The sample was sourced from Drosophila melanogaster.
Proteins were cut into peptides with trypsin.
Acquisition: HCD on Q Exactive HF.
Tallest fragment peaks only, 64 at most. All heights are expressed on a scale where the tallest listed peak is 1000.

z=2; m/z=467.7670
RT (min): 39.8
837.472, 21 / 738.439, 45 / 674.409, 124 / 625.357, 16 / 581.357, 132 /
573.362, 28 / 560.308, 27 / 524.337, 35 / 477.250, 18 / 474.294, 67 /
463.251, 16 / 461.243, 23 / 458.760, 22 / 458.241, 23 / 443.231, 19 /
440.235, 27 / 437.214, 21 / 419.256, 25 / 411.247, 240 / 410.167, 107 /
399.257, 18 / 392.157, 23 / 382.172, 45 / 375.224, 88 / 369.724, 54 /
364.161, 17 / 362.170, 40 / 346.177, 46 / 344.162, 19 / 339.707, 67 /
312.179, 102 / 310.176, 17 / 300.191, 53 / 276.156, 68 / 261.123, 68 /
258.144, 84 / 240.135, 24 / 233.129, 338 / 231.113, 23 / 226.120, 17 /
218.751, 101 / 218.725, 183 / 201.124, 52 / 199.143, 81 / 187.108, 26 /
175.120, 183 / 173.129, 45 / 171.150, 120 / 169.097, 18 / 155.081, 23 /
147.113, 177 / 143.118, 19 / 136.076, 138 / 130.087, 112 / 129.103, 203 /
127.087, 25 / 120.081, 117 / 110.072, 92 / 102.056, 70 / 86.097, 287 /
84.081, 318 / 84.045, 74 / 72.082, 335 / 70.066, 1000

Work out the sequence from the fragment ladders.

The precursor appears at m/z 467.7670 with charge 2+; its neutral mass is 933.519 Da.

y ladder as read from the C-terminus, with water plus a proton (19.018) as the base:
y1 147.113: +128.095 = K
y2 276.156: +129.043 = E
y3 375.224: +99.068 = V
y4 474.294: +99.070 = V
y5 573.362: +99.068 = V
y6 674.409: +101.047 = T
y7 837.472: +163.063 = Y
Difference between MH+ and the last y ion: 97.05 = P

b-ion series, N-terminus onward, starting at 1.007 (a proton):
b2 261.123: +260.116 = maybe L/I + M(+15.99), or P + Y; order not shown
b3 362.170: +101.047 = T
b4 461.243: +99.073 = V
b5 560.308: +99.065 = V
Last b -> MH+ - H2O (whole peptide): 356.21 = a gap, left open

The match is PYTVVVEK (calculated mass 933.517 Da).

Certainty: confident
Assigned peaks: 70.066 is imm(P), 72.082 is imm(V), 84.045 is imm(E-18), 84.081 is imm(K-17), 102.056 is imm(E), 129.103 is y1-18, 130.087 is y1-17, 136.076 is imm(Y), 147.113 is y1, 171.150 is int VV-28, 173.129 is int TV-28, 199.143 is int VV, 201.124 is int TV, 233.129 is a2, 258.144 is y2-18, 261.123 is b2, 276.156 is y2, 300.191 is int TVV, 344.162 is b3-18, 362.170 is b3, 375.224 is y3, 443.231 is b4-18, 458.760 is parent-18(2+), 461.243 is b4, 474.294 is y4, 560.308 is b5, 573.362 is y5, 674.409 is y6, 837.472 is y7